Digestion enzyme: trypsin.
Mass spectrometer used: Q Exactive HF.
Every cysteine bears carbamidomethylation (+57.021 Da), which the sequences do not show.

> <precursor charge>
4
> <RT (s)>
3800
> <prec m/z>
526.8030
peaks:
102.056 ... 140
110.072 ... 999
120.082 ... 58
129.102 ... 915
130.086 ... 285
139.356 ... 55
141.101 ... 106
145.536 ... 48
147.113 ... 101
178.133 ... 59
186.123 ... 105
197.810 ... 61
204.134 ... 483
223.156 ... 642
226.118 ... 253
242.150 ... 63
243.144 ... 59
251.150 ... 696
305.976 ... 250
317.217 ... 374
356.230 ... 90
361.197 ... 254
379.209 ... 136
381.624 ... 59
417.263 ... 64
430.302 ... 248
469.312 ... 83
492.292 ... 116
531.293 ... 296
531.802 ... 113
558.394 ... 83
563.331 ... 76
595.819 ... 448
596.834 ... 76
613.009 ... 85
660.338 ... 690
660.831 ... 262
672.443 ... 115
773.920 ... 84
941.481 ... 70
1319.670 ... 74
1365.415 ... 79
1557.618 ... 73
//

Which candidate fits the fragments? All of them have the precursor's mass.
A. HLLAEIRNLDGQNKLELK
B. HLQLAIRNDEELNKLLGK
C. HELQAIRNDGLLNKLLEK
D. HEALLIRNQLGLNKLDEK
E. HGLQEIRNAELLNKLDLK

B, sequence HLQLAIRNDEELNKLLGK.

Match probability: 99%
Marked peaks: 110.072 = imm. H, 129.102 = y1-H2O, 251.150 = b2, 660.338 = b11++, 223.156 = a2, 204.134 = y2, 595.819 = b10++, 317.217 = y3, 531.293 = b9++, 130.086 = y1-NH3, 361.197 = b3-H2O, 430.302 = y4, 102.056 = imm. E, 379.209 = b3, 492.292 = b4, 672.443 = y6, 186.123 = y2-H2O, 147.113 = y1, 356.230 = LNK internal, 469.312 = LNKL internal, 558.394 = y5, 563.331 = b5, 1319.670 = b11, 242.150 = LQ internal, 243.144 = NK internal